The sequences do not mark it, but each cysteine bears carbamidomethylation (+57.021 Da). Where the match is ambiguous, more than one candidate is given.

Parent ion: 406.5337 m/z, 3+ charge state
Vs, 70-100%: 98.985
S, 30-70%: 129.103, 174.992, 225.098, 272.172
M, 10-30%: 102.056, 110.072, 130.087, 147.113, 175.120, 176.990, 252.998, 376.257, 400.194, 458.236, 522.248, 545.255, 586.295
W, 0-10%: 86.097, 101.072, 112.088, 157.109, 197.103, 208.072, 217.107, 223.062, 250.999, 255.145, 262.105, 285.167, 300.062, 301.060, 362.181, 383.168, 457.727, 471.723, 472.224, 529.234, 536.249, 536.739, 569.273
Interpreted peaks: 147.113 is y1+ +K, 285.167 is b2+ +RQ, 400.194 is b3+ +D, 529.234 is b4+ +E, 471.723 is b7++ +QRE, 536.249 is b8++ +E, 129.103 is y1-H2O+, 130.087 is y1-NH3+, 383.168 is b3-NH3+, 101.072 is Imm-Q, 102.056 is Imm-E, 112.088 is Imm-R-NH3
Leading candidate: RQDEQREEK [secure]
Modifications: none
Formula: C47H80N18O20
Calculated mass: 1216.5796 Da
Matched intensity: 25%
From protein: cysteine--tRNA ligase (LMXM_12_0250, E9ANV2)
Species: Leishmania mexicana
Stretches of unproven order: R1-Q2, Q5-E7

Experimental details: Origin (species): Leishmania mexicana MHOM/GT/2001/U1103. The sample: run type: fraction series; time: promastigote stage; material: deflagellated cell bodies; extract: detergent-soluble (1% octylglucoside supernatant); fraction: gel slice 3. Enzymatic digestion was performed using trypsin. Recorded on Q Exactive.